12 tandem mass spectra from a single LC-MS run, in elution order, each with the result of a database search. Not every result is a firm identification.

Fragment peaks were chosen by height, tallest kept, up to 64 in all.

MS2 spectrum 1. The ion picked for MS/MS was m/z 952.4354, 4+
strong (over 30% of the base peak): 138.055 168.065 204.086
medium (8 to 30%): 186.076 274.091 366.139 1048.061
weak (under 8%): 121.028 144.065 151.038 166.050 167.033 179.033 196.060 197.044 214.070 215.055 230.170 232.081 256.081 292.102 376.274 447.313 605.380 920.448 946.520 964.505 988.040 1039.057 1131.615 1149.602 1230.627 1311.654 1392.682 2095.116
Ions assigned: ox HexNAc fragment = 138.06; ox HexNAc = 204.09; ox HexNAc-2H2O = 168.07; ox HexNAc-H2O = 186.08; ox NeuAc-H2O = 274.09; ox HexHexNAc = 366.14; Y1++ = 1048.06; Y3++ = 1230.63; Y2++ = 1149.60; Y4++ = 1311.65; ox HexNAc fragment = 144.07; y7 = 964.51; ox NeuAc = 292.10; Y1 = 2095.12; y1 = 376.27; Y5++ = 1392.68; cleaved tag = 230.17; y4 = 605.38; Y0++ = 946.52; y2 = 447.31
Interpretation: [+229.1629]-RN[+1913.6770]VTLDC[+57.0215]AQGTAK[+229.1629] as its M+1 isotope
ID confidence: strong, 90%

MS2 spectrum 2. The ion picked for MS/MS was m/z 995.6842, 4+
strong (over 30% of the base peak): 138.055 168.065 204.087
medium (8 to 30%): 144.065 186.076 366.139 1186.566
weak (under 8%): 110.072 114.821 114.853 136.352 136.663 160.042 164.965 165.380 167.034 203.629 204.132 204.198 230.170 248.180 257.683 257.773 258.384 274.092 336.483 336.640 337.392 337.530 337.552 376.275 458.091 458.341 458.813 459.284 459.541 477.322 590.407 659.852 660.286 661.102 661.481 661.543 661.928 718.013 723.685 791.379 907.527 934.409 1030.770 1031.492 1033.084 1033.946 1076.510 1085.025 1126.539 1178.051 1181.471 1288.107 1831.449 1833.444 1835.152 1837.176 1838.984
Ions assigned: ox HexNAc fragment = 138.06; ox HexNAc = 204.09; ox HexNAc-2H2O = 168.07; ox HexNAc-H2O = 186.08; ox HexHexNAc = 366.14; Y1++ = 1186.57; ox HexNAc fragment = 144.07; Y0++ = 1085.03; cleaved tag = 230.17; y1 = 376.28; Y1+++ = 791.38; Y0+++ = 723.69; y2 = 477.32; Y2++ = 1288.11; y3 = 590.41; b6 = 934.41; b8 = 1181.47; Imm-H = 110.07
Interpretation: [+229.1629]-DTC[+57.0215]AQEC[+57.0215]SHFNLTK[+229.1629] plus an N-glycan near 1810 Da; its composition is open, taking the precursor as the M+1 isotope peak
ID confidence: strong, 90%

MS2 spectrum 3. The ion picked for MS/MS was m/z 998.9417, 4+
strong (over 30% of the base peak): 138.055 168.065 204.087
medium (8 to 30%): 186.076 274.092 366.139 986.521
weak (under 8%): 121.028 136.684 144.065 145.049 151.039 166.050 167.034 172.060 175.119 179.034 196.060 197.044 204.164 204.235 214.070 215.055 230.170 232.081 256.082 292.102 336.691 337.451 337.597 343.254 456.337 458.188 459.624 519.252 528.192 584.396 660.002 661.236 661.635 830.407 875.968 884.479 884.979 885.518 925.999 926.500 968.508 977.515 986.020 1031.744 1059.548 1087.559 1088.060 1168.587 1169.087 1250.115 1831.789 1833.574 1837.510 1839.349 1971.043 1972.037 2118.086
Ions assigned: ox HexNAc fragment = 138.06; ox HexNAc = 204.09; ox HexNAc-2H2O = 168.07; ox HexNAc-H2O = 186.08; ox HexHexNAc = 366.14; Y1++ M+1 = 986.52; Y1++ = 986.02; ox HexNAc fragment = 144.07; Y3++ M+1 = 1169.09; Y1 M+1 = 1972.04; ox Hex2HexNAc = 528.19; Y0++ M+1 = 884.98; Y1 = 1971.04; y1 = 175.12; cleaved tag = 230.17; b1 = 343.25; Y3++ = 1168.59; b2 = 456.34; y5 = 519.25; Y2++ = 1087.56; Y0++ = 884.48; b6 = 885.52; b3 = 584.40
Interpretation: [+229.1629]-LLQTAEHNISGAER with an N-glycan of about 2223 Da, composition not settled, taking the precursor as the M+2 isotope peak
ID confidence: strong, 90%

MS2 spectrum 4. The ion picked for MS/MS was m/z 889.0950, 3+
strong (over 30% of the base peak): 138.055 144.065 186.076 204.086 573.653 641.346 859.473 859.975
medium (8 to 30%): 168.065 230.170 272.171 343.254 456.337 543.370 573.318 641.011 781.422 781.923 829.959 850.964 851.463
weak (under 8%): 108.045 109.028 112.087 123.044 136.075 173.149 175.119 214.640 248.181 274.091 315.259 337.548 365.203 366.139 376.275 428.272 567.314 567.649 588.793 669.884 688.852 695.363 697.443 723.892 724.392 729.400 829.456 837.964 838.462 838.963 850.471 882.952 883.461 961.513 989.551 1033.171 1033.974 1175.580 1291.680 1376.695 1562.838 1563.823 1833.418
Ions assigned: ox HexNAc-H2O = 186.08; ox HexNAc fragment = 138.06; Y0++ = 859.47; ox HexNAc = 204.09; ox HexNAc fragment = 144.07; Y0+++ = 573.32; cleaved tag = 230.17; ox HexNAc-2H2O = 168.07; b1 = 343.25; b3 = 543.37; Y1+++ = 641.01; b2 = 456.34; y2 = 272.17; a1 = 315.26; Imm-Y = 136.08; y3++ = 214.64; y1 = 175.12; b5 = 697.44; y3 = 428.27; b7 = 989.55; ox NeuAc-H2O = 274.09; ox HexHexNAc = 366.14; y10 = 1175.58; y6 = 729.40; y6++ = 365.20; b11++ M+1 = 724.39; b11++ = 723.89; Imm-R-NH3 = 112.09
Interpretation: [+229.1629]-ILSPGYEATERPR with O-linked sugar of composition HexNAc1Hex1NeuAc2 (+947.323 Da) (unlocalised)
ID confidence: strong, 90%

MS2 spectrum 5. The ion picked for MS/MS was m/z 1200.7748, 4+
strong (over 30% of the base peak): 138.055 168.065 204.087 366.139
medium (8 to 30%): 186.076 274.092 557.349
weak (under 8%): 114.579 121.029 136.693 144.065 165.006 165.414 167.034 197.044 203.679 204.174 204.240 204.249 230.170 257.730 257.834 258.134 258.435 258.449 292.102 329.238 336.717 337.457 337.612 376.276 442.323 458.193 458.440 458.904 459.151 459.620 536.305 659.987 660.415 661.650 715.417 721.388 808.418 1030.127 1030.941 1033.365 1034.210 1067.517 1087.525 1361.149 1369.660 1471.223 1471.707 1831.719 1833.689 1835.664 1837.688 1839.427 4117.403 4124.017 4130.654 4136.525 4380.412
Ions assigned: no assignments
Interpretation: none found

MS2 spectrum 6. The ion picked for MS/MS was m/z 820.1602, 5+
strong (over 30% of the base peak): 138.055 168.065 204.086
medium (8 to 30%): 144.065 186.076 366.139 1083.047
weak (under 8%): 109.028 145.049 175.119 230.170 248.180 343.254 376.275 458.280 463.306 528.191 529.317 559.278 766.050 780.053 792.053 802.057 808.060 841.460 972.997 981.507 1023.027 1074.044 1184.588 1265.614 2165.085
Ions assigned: ox HexNAc fragment = 138.06; ox HexNAc = 204.09; ox HexNAc-2H2O = 168.07; ox HexNAc-H2O = 186.08; ox HexHexNAc = 366.14; Y1++ = 1083.05; ox HexNAc fragment = 144.07; b2 = 458.28; Y2++ = 1184.59; y1 = 175.12; b3 = 529.32; cleaved tag = 230.17; ox Hex2HexNAc = 528.19; Y0++ = 981.51; Y3++ = 1265.61; b6 = 841.46; Y1 = 2165.09; b1 = 343.25
Interpretation: [+229.1629]-LDAPTNLQFVNETDR plus an N-glycan near 2134 Da; its composition is open, taking the precursor as the M+1 isotope peak
ID confidence: strong, 90%

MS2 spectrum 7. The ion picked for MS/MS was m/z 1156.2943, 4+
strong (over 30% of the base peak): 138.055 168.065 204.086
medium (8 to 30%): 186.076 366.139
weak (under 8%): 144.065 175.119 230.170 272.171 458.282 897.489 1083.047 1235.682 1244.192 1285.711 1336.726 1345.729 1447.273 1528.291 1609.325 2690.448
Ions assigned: no assignments
Interpretation: unassigned

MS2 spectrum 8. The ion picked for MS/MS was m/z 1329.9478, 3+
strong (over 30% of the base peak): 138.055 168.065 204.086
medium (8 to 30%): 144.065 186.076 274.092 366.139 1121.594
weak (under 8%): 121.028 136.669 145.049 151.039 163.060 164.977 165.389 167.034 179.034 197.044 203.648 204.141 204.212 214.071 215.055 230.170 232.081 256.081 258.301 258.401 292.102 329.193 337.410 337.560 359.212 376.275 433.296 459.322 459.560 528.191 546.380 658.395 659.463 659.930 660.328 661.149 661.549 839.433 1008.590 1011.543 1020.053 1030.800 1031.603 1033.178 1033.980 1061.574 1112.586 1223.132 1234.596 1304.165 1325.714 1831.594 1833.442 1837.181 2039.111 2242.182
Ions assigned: ox HexNAc fragment = 138.06; ox HexNAc = 204.09; ox HexNAc-2H2O = 168.07; ox HexNAc-H2O = 186.08; ox HexHexNAc = 366.14; Y1++ = 1121.59; ox HexNAc fragment = 144.07; ox Hex2HexNAc = 528.19; y7 = 1008.59; y2 = 433.30; Y1 = 2242.18; cleaved tag = 230.17; y3 = 546.38; Y2++ = 1223.13; Y0++ = 1020.05; b1 = 359.21; y1 = 376.28; y4 = 659.46; y10 = 1325.71; Y0 = 2039.11; Y3++ = 1304.17
Interpretation: [+229.1629]-EAGNITTDGYEILGK[+229.1629] with an N-glycan of about 1947 Da, composition not settled, taking the precursor as the M+2 isotope peak
ID confidence: strong, 90%

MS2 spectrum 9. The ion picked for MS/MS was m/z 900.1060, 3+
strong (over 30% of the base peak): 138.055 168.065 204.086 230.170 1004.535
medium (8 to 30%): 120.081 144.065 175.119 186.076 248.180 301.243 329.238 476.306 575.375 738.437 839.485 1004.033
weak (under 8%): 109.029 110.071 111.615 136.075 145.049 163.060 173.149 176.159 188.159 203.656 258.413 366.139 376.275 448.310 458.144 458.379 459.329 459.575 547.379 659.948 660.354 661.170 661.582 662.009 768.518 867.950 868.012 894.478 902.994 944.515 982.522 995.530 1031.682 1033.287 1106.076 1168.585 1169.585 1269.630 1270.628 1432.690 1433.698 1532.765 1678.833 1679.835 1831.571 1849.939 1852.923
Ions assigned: no assignments
Interpretation: no confident match

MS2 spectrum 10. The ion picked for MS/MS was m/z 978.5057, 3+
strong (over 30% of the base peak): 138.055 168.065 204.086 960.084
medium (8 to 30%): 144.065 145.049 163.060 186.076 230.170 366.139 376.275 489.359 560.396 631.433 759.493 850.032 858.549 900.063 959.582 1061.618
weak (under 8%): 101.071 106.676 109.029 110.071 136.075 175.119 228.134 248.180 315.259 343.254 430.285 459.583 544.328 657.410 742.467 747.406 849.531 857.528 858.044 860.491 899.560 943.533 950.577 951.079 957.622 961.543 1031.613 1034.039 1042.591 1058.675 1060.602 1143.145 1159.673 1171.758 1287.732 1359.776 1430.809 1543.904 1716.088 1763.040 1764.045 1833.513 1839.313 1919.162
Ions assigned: ox HexNAc = 204.09; ox HexNAc fragment = 138.06; ox HexNAc-2H2O = 168.07; y1 = 376.28; Y1++ = 959.58; ox HexNAc-H2O = 186.08; cleaved tag = 230.17; y2 = 489.36; y3 = 560.40; y4 = 631.43; ox HexNAc fragment = 144.07; ox HexHexNAc = 366.14; y5 = 759.49; Y0++ = 858.04; b1 = 343.25; a1 = 315.26; y8 = 1058.68; y7 = 957.62; b3 = 544.33; b2 = 430.29; int. NL = 228.13; b4 = 657.41; y5-NH3 = 742.47; Imm-Q = 101.07; y9 = 1171.76; b6 = 857.53
Interpretation: [+229.1629]-ISNLTVVQAAIK[+229.1629] plus an N-glycan near 1216 Da; its composition is open, taking the precursor as the M+2 isotope peak
ID confidence: strong, 90%

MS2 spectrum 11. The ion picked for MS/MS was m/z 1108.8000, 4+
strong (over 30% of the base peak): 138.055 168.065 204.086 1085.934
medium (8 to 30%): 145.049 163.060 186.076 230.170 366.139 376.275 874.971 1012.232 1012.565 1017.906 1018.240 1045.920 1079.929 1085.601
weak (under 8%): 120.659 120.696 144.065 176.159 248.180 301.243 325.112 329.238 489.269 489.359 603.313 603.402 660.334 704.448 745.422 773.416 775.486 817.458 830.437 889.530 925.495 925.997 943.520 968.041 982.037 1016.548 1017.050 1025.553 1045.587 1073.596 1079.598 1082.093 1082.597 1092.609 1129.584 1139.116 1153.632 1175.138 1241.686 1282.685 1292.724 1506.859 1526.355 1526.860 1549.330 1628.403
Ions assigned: ox HexNAc = 204.09; ox HexNAc fragment = 138.06; Y1+++ M+1 = 1085.93; ox HexNAc-2H2O = 168.07; Y0+++ M+1 = 1018.24; ox HexNAc-H2O = 186.08; Y1+++ = 1085.60; cleaved tag = 230.17; y1 = 376.28; Y0+++ = 1017.91; b12++ = 874.97; ox HexHexNAc = 366.14; y4 = 704.45; y3 = 603.40; b1 = 329.24; ox HexNAc fragment = 144.07; b15++ = 1025.55; y2 = 489.36; b6 = 830.44; b5 = 773.42; b15-H2O++ M+1 = 1017.05; y5 = 775.49; b14++ = 982.04; b13++ M+1 = 926.00; a1 = 301.24; Y0++ M+1 = 1526.86; b7 = 943.52; b16++ M+1 = 1082.60; b13++ = 925.50; b4 = 660.33; b11++ = 817.46; y6 = 889.53; b15-H2O++ = 1016.55; b3 = 603.31; a5 = 745.42; b9 = 1129.58; b2 = 489.27; b16++ = 1082.09; Y0++ = 1526.36; b17++ = 1139.12
Interpretation: [+229.1629]-VC[+57.0215]NGIGIGEFK[+229.1629]DTLSIN[+1378.4757]ATNIK[+229.1629] as its M+2 isotope
ID confidence: strong, 90%

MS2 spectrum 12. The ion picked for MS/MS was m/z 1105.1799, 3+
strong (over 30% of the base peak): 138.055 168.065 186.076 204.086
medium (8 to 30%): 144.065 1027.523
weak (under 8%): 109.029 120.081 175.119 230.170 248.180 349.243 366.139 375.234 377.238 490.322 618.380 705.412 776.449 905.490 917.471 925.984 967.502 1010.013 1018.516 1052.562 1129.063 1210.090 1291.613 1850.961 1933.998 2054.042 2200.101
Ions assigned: ox HexNAc = 204.09; ox HexNAc fragment = 138.06; ox HexNAc-2H2O = 168.07; ox HexNAc-H2O = 186.08; ox HexNAc fragment = 144.07; Y1++ = 1027.52; cleaved tag = 230.17; Y1 = 2054.04; b1 = 377.24; Y2++ = 1129.06; ox HexHexNAc = 366.14; y1 = 175.12; b2 = 490.32; b3 = 618.38; b6 = 905.49; Y3++ = 1210.09; b4 = 705.41; a1 = 349.24; Y0++ = 925.98; b7 = 1052.56; Imm-F = 120.08; b5 = 776.45; Y0 = 1850.96; y3 = 375.23
Interpretation: [+229.1629]-FLQSAEFFNYTVR, glycosylated (about 1461 Da of glycan, composition uncertain), taking the precursor as the M+2 isotope peak
ID confidence: strong, 90%

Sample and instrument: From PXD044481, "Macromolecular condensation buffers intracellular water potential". Organism of origin: Mus musculus. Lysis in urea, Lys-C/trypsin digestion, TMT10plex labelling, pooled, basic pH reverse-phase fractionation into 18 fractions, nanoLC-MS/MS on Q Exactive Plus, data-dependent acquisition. Experimental condition: material: primary lung fibroblasts; tmt channels: control, hypoosmotic, hyperosmotic, low temperature, high temperature (duplicates) mixed in one run. The digestion used trypsin. Dissociation method: HCD.